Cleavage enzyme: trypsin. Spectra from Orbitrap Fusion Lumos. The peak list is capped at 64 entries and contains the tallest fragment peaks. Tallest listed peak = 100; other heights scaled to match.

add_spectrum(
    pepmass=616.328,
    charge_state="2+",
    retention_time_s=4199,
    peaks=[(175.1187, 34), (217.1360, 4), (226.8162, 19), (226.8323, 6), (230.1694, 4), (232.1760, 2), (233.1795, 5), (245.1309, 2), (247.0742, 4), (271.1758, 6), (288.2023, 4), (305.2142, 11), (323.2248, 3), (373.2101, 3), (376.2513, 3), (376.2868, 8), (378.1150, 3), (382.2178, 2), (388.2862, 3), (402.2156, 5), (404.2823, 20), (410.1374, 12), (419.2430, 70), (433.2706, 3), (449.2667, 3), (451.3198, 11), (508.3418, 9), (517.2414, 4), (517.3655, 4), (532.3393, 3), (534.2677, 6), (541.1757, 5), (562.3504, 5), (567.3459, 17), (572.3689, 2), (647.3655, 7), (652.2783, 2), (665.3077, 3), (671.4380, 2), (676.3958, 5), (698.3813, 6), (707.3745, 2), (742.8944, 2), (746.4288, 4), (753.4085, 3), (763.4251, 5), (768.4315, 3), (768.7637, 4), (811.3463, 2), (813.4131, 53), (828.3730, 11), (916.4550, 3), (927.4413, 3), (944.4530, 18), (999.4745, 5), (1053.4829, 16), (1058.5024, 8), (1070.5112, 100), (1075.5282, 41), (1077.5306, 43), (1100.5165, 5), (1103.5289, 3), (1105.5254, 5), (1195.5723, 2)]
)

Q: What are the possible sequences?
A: (tmtpro)-VYMDMIR, secure, 99%

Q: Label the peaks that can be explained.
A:
y1 175.1187
y2 288.2023
y3 419.2430
y4 534.2677
y5 665.3077
y6 828.3730
b1 404.2823
b2 567.3459
b3 698.3813
b4 813.4131
b5 944.4530
y2-NH3 271.1758
y3-NH3 402.2156
y4-NH3 517.2414
y6-NH3 811.3463
a1 376.2868
a5 916.4550
MDM internal 378.1150
YMD internal 410.1374
YMDM internal 541.1757
tag ion 305.2142

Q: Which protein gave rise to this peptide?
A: Cis/trans isomerase (cti, Q6MMH8), residues 542 to 548.